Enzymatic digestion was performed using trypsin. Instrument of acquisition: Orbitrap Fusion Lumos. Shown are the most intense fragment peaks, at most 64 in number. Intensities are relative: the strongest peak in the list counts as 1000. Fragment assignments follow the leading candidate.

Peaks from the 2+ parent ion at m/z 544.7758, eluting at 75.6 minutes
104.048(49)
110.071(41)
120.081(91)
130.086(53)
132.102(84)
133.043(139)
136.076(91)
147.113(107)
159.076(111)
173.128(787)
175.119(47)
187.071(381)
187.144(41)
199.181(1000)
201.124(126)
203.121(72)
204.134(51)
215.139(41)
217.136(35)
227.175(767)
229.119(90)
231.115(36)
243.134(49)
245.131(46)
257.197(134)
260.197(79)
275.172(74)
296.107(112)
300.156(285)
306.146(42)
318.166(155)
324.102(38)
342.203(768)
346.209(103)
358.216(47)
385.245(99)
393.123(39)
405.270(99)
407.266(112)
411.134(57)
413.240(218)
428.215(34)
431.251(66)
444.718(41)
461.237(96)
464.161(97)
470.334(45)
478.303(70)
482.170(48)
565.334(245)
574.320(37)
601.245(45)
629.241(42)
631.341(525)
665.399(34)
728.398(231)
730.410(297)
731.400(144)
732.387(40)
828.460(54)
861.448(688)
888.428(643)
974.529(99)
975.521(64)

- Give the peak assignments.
  y1 +K at 147.113, y2 +L at 260.197, y3 +F at 407.266, y4 +A at 478.303, y5 +S at 565.334, y6 +Y at 728.398, y7 +C(+57.02) at 888.428, y7^2 at 444.718, b2 +SI at 201.124, y1-17 at 130.086, a2 at 173.128, internal SAF at 306.146, internal C(+57.02)YS-18 at 393.123, internal C(+57.02)YS at 411.134, internal C(+57.02)YSA at 482.170, imm(F) at 120.081, imm(C(cam)) at 133.043, imm(Y) at 136.076

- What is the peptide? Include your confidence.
  SIC(+57.02)YSAFLK
Assignment confidence: 99%

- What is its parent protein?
  Uncharacterized protein (g.18463, A0A1B6FHW4, Cuerna arida), residues 153 to 161.

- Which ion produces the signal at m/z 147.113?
  Peak m/z 147.113 -> y1: the last residue (K), charge 1+.